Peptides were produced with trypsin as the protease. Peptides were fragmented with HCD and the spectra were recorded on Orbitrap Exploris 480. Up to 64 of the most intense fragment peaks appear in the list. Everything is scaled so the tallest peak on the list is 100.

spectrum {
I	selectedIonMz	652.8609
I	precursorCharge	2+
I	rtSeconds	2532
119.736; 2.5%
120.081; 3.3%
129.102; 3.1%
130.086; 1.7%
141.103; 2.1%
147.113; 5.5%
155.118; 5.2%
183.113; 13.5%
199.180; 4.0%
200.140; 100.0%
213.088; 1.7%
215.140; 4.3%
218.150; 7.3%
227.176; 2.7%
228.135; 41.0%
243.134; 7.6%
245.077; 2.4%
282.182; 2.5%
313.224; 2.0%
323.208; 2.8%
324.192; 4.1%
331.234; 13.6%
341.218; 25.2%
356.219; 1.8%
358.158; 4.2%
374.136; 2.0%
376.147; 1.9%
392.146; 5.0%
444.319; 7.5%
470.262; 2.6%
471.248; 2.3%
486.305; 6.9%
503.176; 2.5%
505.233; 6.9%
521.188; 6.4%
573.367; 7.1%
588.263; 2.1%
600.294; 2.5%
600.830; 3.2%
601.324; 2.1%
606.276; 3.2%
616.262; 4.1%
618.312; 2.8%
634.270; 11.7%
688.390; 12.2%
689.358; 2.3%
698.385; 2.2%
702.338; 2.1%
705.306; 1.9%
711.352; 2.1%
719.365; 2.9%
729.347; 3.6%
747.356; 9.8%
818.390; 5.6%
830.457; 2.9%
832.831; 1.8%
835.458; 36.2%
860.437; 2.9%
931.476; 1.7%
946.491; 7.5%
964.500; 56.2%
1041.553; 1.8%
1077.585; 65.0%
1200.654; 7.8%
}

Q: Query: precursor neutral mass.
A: It comes to 1303.707 Da, via (m/z − 1.00728) × 2.

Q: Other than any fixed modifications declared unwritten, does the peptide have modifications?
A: None.

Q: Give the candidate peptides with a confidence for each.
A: NLLEFDEILAK
Match probability: 0.99

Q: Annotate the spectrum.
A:
mz,ion
120.08,Imm-F
129.10,y1-H2O+
130.09,y1-NH3+
147.11,y1+
199.18,internal LL-CO
200.14,a2+
215.14,internal LE-CO
218.15,y2+
227.18,internal LL
228.14,b2+
243.13,internal LE
245.08,internal DE
313.22,a3+
323.21,b3-H2O+
324.19,b3-NH3+
331.23,y3+
341.22,b3+
356.22,internal LLE
374.14,internal EFD-H2O
392.15,internal EFD
444.32,y4+
470.26,b4+
471.25,internal DEIL
505.23,internal LEFD
521.19,internal EFDE
573.37,y5+
688.39,y6+
835.46,y7+
946.49,y8-H2O+
964.50,y8+
1077.59,y9+

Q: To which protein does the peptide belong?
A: CBS domain containing protein (Celly_1565, F0R9Q7, Cellulophaga lytica), residues 205 to 215.